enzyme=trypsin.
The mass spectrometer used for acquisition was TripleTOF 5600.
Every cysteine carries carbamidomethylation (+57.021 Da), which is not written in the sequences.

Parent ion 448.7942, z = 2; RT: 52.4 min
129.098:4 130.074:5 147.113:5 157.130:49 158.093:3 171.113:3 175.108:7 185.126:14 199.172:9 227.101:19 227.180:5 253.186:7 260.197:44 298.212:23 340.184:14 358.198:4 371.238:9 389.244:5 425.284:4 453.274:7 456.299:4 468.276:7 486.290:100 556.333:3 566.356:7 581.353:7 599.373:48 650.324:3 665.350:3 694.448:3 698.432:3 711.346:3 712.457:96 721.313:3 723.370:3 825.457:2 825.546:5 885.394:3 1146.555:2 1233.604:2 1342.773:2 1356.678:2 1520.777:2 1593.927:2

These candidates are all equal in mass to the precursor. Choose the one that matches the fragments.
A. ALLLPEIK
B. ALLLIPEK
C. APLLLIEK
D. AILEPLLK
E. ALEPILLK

Answer: A (ALLLPEIK).

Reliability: confident
Peaks accounted for: 147.113 y(1) | 157.130 a(2) | 185.126 b(2) | 227.101 PE internal | 260.197 y(2) | 298.212 b(3) | 340.184 LPE internal | 389.244 y(3) | 468.276 y(4)-H2O | 486.290 y(4) | 599.373 y(5) | 694.448 y(6)-H2O | 712.457 y(6) | 825.546 y(7)